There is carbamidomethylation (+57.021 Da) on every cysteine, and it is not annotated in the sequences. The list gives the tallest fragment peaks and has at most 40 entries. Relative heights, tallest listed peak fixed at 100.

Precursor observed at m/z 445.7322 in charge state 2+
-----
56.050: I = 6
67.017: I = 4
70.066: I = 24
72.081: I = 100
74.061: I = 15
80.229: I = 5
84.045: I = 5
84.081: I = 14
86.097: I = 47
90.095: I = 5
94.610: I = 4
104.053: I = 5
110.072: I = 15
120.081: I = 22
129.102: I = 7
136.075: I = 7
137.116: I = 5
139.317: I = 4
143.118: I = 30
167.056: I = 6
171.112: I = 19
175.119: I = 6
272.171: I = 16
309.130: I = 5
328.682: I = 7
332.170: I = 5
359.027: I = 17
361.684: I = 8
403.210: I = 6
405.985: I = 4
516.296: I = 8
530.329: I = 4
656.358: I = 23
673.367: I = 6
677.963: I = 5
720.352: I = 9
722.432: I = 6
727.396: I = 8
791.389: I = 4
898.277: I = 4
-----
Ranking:
  VAGM(ox)LMPR 99%
PTMs: oxidation on M4
Calculated mass: 889.4514 Da
Mass error: -1.7 ppm
Protein: Plectin (PLEC, Q15149)
Location: 2-9
Protein's organism: Homo sapiens
Peak identities: 70.066: immonium P; 72.081: immonium V; 86.097: immonium L/I; 104.053: immonium M; 143.118: a2; 171.112: b2; 175.119: y1; 272.171: y2; 332.170: y5^2+; 403.210: y3; 516.296: y4; 656.358: y6-CH4SO; 720.352: y6; 727.396: y7-CH4SO; 791.389: y7

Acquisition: Species of origin: Homo sapiens. Sample details: strain: U2OS; material: cells; method: SILAC labelling, Q Exactive. The proteins were cleaved with trypsin. These are HCD spectra.